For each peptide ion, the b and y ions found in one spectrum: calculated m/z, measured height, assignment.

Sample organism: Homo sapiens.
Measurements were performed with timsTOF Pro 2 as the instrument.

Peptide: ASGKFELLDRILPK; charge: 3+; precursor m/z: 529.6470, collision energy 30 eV
[344.193,29%] b4
[357.250,35%] y3
[427.777,27%] y7(2+)
[491.261,14%] b5
[548.840,13%] y9(2+)
[559.304,35%] b10(2+)
[615.846,100%] b11(2+)
[622.374,44%] y10(2+)
[672.388,32%] b12(2+)
[854.546,15%] y7

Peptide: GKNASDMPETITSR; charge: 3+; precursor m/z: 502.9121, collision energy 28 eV
[363.199,51%] y3
[371.204,20%] b4
[402.217,57%] y7(2+)
[458.236,46%] b5
[476.283,40%] y4
[573.263,33%] b6
[577.330,51%] y5
[704.303,19%] b7
[706.373,100%] y6
[803.426,48%] y7
[930.399,24%] b9
[934.466,33%] y8
[1031.446,20%] b10

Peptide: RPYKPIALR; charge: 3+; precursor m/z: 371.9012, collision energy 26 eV
[254.161,25%] b2
[288.203,25%] y2
[359.240,47%] y3
[417.224,91%] b3
[472.324,73%] y4
[545.319,36%] b4
[569.377,100%] y5

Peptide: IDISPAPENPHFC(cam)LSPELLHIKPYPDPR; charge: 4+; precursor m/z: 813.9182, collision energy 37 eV
[272.172,100%] y2
[429.234,61%] b4
[484.251,55%] y4
[526.287,33%] b5
[561.806,32%] y9(2+)
[647.315,32%] y5
[796.382,19%] b14(2+)
[968.011,36%] y16(2+)
[1041.546,36%] y17(2+)
[1158.602,41%] y19(2+)
[1235.690,62%] y10
[1303.675,16%] b23(2+)

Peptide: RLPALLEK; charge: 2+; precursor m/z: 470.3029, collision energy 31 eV
[389.239,39%] y3
[438.282,30%] b4
[551.366,100%] b5
[664.450,22%] b6
[670.413,32%] y6
[793.493,32%] b7

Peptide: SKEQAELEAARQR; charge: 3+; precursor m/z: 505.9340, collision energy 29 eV
[301.180,7%] y5(2+)
[303.178,36%] y2
[345.177,34%] b3
[365.701,36%] y6(2+)
[422.243,64%] y7(2+)
[459.279,16%] y3
[486.765,43%] y8(2+)
[522.283,41%] y9(2+)
[530.316,26%] y4
[586.313,39%] y10(2+)
[601.353,8%] y5
[607.312,36%] b11(2+)
[650.834,100%] y11(2+)